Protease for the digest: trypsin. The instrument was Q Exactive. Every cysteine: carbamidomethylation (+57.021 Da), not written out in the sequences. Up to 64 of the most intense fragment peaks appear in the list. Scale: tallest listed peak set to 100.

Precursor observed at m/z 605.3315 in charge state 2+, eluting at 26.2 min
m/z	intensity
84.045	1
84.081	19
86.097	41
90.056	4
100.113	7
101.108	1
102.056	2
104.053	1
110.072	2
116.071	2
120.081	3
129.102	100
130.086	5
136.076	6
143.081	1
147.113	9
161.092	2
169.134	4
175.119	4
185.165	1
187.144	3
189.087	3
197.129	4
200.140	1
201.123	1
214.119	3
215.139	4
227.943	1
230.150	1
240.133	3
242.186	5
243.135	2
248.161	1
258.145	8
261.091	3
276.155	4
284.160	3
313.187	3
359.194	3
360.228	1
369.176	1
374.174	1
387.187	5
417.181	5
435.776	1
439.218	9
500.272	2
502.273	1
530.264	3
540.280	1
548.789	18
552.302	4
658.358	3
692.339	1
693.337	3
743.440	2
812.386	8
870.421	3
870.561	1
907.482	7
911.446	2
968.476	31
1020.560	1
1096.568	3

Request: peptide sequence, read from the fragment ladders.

From precursor m/z 605.3315 and charge 2+, the neutral mass comes to 1208.648 Da.

y series, reading in from the C-terminus, initial value water plus a proton (19.018):
y1 147.113: +128.095 = K
y2 276.155: +129.042 = E
y3 439.218: +163.063 = Y
y4 552.302: +113.084 = L/I
y6 812.386: +260.084 = a gap (could be E + M, in either order)
y7 911.446: +99.060 = V
y8 968.476: +57.030 = G
y9 1096.568: +128.092 = K
Step from the final y ion to the whole peptide (MH+): 113.09 = L/I

b ladder as read from the N-terminus, with a proton (1.007) as the base:
b2 242.186: +241.179 = a gap (could be K + L/I, in either order)
b ion 658.358: +416.172 = unidentified residues

These singly charged ions give only part of the sequence: LKGV(260.084 Da)LYEK. Mass does not tell L from I, so L stands for either.

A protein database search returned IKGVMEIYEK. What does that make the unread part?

Gap 260.084 -> ME (260.083)
Calculated mass 1208.647 Da; observed 1208.648 Da.

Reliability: very strong, 99%
Peaks accounted for:
84.05,imm(E-H2O)
84.08,imm(K-NH3)
86.10,imm(L/I)
101.11,imm(K)
102.06,imm(E)
104.05,imm(M)
129.10,y1-H2O
130.09,y1-NH3
136.08,imm(Y)
147.11,y1
215.14,int. EI-CO
242.19,b2
243.14,int. EI
258.15,y2-H2O
261.09,int. ME
276.16,y2
374.17,int. MEI
417.18,int. GVME
439.22,y3
540.28,y9-NH3 2+
548.79,y9 2+
552.30,y4
658.36,b6
812.39,y6
911.45,y7
968.48,y8
1096.57,y9